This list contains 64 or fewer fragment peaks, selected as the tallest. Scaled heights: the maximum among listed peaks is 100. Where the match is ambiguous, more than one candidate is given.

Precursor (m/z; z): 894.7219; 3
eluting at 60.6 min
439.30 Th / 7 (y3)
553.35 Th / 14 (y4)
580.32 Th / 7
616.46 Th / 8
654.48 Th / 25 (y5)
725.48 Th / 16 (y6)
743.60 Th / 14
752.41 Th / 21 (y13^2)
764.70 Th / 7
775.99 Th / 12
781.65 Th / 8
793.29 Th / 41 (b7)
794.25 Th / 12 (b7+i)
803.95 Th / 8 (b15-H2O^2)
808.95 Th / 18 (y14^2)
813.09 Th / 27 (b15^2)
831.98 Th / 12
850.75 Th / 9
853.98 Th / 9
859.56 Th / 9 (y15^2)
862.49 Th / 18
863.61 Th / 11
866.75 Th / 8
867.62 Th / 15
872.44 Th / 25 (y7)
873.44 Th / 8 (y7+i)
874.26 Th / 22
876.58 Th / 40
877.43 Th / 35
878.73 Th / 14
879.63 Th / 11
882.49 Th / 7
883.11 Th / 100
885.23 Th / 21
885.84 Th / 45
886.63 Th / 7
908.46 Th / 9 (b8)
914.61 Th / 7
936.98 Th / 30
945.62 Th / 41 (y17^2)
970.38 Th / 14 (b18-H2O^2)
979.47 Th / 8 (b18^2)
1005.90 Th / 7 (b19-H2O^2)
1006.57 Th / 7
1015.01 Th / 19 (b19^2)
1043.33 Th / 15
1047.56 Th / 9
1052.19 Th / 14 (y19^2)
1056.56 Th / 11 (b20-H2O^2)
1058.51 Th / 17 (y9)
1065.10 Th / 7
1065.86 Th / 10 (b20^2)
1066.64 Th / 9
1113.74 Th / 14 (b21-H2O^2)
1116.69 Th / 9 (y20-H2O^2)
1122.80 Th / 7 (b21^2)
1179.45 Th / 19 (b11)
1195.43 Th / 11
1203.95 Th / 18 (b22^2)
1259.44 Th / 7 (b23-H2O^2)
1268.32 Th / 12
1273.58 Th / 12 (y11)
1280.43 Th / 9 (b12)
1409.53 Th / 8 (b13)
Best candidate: GDM(ox)LM(ox)NVDGTLTENTGEFATNYEK
Posterior probability: 0.99
Competing matches: n/a
Mods: oxidation on M3 and oxidation on M5 | Chemical formula: C111H172N28O45S2 | Calculated mass: 2681.1473 Da | Precursor mass error: -1.3 ppm | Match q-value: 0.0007 | Protein match: Na(+)-translocating NADH-quinone reductase subunit C (nqrC, A0A6I0QNP5) | Species: Bacteroides thetaiotaomicron

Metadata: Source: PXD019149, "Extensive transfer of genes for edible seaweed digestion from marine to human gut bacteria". The sample was prepared from Bacteroides thetaiotaomicron. The sample: strain: 3731. Cleavage enzyme: trypsin. The instrument was LTQ Orbitrap Classic, and the fragmentation method was CID. Fragment tolerance: 0.5 m/z.